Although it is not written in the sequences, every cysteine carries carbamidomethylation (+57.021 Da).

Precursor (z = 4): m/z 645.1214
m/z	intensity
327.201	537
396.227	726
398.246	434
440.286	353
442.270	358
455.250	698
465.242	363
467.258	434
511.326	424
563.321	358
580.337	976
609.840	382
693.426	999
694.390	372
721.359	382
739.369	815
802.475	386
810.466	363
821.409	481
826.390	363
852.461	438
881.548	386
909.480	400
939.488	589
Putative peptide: IVNAISLPAQSAGNLVAGVTIVQLTQ (60%)
Explained peaks: 327.20 is b3+, 398.25 is b4+, 511.33 is b5+, 580.34 is b6-H2O+, 693.43 is b7-H2O+, 802.48 is y7+

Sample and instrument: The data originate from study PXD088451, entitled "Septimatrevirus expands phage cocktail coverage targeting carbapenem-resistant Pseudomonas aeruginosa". Proteolysis was carried out with trypsin. Instrument: timsTOF HT.